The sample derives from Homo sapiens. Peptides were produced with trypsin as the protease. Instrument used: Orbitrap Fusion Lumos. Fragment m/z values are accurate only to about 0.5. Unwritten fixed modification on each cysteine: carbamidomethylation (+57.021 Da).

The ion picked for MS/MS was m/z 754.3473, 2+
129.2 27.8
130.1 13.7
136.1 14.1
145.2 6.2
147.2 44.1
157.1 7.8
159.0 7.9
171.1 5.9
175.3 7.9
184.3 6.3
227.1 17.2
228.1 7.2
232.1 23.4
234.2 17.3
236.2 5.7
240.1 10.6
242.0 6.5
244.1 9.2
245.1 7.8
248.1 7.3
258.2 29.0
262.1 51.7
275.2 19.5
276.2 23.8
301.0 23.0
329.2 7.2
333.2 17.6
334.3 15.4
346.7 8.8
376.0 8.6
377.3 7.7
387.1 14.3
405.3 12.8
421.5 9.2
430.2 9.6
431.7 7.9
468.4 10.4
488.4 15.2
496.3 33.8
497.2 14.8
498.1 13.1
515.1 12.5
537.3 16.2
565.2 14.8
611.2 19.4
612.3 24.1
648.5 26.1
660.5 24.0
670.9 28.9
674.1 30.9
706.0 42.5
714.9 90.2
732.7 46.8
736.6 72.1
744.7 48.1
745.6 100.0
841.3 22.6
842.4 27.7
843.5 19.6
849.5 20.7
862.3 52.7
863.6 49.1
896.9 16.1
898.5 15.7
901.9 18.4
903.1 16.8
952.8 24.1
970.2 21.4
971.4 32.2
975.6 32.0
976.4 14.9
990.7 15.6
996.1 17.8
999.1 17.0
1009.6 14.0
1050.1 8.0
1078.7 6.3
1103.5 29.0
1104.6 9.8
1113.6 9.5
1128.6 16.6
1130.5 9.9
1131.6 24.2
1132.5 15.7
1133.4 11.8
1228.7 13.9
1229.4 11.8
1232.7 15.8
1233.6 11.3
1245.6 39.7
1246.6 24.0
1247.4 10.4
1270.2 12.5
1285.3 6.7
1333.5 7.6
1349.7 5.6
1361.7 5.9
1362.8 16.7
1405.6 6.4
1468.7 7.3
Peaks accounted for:
ion	m/z
y_1 +K	147.2
y_2 +E	276.2
y_3 +E	405.3
y_8++	496.3
y_9 +S	1078.7
b_3 +RGD	329.2
b_4 +T	430.2
b_8	862.3
b_8++	431.7
b_9 +I	975.6
b_10 +Q	1103.5
b_11 +E	1232.7
b_12 +E	1361.7
y_2-H2O	258.2
y_3-H2O	387.1
a_1 or y_1-H2O	129.2
parent-H2O++	745.6
b_10 isotope	1104.6
b_11 isotope	1233.6
Putative peptide: RGDTSTEDIQEEK (99%)
Mods: none
Source protein: C-myc promoter-binding protein (DENND4A, Q7Z401)
Location: 918-930
Organism: Homo sapiens